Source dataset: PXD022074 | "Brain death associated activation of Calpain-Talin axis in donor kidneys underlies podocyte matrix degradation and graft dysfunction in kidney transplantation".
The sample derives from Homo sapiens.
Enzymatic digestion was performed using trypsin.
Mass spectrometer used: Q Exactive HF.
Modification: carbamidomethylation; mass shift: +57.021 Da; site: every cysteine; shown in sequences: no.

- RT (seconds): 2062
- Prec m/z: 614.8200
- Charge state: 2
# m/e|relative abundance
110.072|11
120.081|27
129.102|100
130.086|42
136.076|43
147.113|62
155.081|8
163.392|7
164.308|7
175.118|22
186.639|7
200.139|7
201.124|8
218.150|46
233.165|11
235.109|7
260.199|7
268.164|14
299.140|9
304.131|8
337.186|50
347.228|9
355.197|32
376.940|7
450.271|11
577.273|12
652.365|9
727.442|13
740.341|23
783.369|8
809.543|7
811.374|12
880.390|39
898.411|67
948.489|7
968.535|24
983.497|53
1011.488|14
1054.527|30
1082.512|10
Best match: [+42.0106]-RNTYYASIAK, low
Measured neutral mass: 1227.625 Da
Peak identities:
129.102  y1-H2O
130.086  y1-NH3
136.076  immonium Y
147.113  y1
200.139  y2-H2O
201.124  y2-NH3
218.150  y2
235.109  int YA
577.273  b4
652.365  y6
740.341  b5
811.374  b6
880.390  b7-H2O
898.411  b7
983.497  a8
1011.488  b8